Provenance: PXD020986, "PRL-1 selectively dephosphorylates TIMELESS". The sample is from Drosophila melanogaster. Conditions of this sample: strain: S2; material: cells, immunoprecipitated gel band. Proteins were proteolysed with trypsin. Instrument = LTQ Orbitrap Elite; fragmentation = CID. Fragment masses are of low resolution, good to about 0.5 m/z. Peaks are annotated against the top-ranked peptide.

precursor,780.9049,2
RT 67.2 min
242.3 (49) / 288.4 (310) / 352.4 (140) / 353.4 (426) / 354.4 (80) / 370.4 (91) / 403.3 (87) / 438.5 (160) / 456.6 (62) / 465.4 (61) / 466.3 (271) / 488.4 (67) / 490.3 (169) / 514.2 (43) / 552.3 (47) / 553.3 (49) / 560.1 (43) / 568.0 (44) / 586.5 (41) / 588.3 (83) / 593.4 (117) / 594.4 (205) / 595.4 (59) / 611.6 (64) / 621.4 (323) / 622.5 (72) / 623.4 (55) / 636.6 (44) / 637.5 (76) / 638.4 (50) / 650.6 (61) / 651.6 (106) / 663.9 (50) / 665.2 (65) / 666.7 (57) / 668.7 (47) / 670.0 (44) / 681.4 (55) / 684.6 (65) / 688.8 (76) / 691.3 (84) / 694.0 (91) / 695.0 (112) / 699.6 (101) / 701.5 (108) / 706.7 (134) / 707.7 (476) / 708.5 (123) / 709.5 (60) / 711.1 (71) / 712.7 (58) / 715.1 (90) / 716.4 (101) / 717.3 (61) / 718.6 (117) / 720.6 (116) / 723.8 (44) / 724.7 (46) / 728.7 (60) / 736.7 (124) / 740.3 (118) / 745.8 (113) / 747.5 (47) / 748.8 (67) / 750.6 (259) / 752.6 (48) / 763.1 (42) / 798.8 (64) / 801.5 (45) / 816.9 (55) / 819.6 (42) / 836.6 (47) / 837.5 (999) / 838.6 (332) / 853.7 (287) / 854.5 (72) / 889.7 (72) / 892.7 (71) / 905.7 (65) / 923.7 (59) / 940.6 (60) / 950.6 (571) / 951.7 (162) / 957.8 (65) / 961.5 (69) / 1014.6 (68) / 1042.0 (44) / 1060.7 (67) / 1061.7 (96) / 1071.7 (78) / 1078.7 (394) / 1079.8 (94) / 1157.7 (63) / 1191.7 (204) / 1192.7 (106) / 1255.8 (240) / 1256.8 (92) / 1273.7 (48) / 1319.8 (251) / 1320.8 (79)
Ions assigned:
288.4,y2
403.3,y3
490.3,y4
621.4,y5
750.6,y6
837.5,y7
950.6,y8
1078.7,y9
1191.7,y10
1319.8,y11
242.3,b2
370.4,b3
611.6,b5
724.7,b6
940.6,b8
1071.7,b9
1273.7,b11
1060.7,y9-H2O
1061.7,y9-NH3
651.6,y11-H2O++
352.4,b3-H2O
353.4,b3-NH3
465.4,b4-H2O
466.3,b4-NH3
593.4,b5-H2O
594.4,b5-NH3
1255.8,b11-H2O
354.4,b3-NH3 13C
595.4,b5-NH3 13C
622.5,y5 13C
838.6,y7 13C
951.7,y8 13C
1079.8,y9 13C
1192.7,y10 13C
1320.8,y11 13C
Putative IDs:
  QLQLQISEMSDLR, probability 0.99
Modifications: none
Calculated mass: 1559.7977 Da
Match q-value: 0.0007
Precursor neutral mass: 1559.795 Da